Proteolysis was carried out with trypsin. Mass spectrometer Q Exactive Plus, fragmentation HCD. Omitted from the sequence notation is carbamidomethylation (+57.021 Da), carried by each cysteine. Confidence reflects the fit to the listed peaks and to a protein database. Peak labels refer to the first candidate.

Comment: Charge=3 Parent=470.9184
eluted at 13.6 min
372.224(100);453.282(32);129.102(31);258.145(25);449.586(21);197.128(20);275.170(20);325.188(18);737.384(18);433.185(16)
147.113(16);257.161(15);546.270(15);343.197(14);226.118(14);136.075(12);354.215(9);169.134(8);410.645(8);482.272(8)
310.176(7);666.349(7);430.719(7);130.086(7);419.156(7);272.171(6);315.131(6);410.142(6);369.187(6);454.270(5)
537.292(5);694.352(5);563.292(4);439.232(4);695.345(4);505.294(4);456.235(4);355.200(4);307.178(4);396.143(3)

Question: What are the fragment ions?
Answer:
m/z 147.113: y1 +K
m/z 310.176: y2 +Y
m/z 666.349: y5 +DQL
m/z 737.384: y6 +A
m/z 433.185: b3 +RM[Oxidation]E
m/z 546.270: b4 +L
m/z 430.719: b7^2 +KAD
m/z 129.102: y1-18
m/z 130.086: y1-17
m/z 369.187: b3-64
m/z 482.272: b4-64
m/z 449.586: precursor-64^3
m/z 315.131: int. ADQ
m/z 136.075: Y immonium

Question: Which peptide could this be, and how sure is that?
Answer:
1) RM[Oxidation]ELKADQLYK: near certain

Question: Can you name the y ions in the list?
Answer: y1, y2, y5 and y6.

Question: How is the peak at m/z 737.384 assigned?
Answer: m/z 737.384 corresponds to y6, i.e. the last 6 residues (ADQLYK), charge 1+.